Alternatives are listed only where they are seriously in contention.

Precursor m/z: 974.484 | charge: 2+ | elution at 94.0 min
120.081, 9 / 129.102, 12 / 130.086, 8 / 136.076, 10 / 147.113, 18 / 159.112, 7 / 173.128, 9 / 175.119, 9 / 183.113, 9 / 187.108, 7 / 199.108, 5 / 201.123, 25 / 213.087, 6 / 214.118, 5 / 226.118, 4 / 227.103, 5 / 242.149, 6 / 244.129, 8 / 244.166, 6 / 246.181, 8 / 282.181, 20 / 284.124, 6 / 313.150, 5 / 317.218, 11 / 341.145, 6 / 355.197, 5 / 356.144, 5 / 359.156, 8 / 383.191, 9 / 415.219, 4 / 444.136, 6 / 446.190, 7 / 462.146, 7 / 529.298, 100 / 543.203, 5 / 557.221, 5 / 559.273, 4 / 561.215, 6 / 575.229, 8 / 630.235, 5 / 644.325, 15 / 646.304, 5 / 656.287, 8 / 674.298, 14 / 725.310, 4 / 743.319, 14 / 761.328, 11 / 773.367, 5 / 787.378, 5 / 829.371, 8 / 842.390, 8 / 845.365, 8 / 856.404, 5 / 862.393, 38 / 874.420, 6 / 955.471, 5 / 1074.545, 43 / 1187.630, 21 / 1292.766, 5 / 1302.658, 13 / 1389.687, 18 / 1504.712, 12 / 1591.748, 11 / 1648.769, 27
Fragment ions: 147.113 [y1 +K], 246.181 [y2 +V], 317.218 [y3 +A], 529.298 [y5 +PD], 644.325 [y6 +D], 862.393 [y7 +W(+31.99)], 1074.545 [y9 +VI], 1187.630 [y10 +L], 1302.658 [y11 +D], 1389.687 [y12 +S], 1504.712 [y13 +D], 1591.748 [y14 +S], 1648.769 [y15 +G], 201.123 [b2 +IS], 559.273 [b6], 646.304 [b7 +S], 761.328 [b8 +D], 874.420 [b9 +L], 129.102 [y1-H2O], 130.086 [y1-NH3], 415.219 [y4-NH3], 845.365 [y7-NH3], 787.378 [y14-H2O++], 183.113 [b2-H2O], 282.181 [b3-H2O], 743.319 [b8-H2O], 856.404 [b9-H2O], 955.471 [b10-H2O], 173.128 [a2], 159.112 [internal SV-CO], 187.108 [internal SV], 213.087 [internal DP], 226.118 [internal SVG-H2O], 244.129 [internal SVG], 284.124 [internal PDA], 359.156 [internal VGSD], 383.191 [internal PDAV]
Plausible peptides: {"ISVGSDSDLVIW(+31.99)DPDAVK": "90%"}
PTMs: dioxidation on W12
Molecular formula: C85H134N20O32
Theoretical neutral mass: 1946.9473 Da
Explained intensity: 75%
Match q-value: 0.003
Protein match: Dihydropyrimidinase-related protein 3 (DPYSL3, Q14195)
Location: 401-418
Protein's organism: Homo sapiens
Observed mass: 1946.953 Da
Order not fixed by the main ion series: I1-S2, V10-I11, P14-D15

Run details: Sample origin: Homo sapiens. The sample: strain: LX-2; material: hepatic stellate cell lysate (in vitro labeling); comparison: 10 µM DP-PT probe versus 10 µM DP-PT probe plus 50 µM DP. Digestion was done with trypsin. MS2 spectra: HCD, acquired on Q Exactive.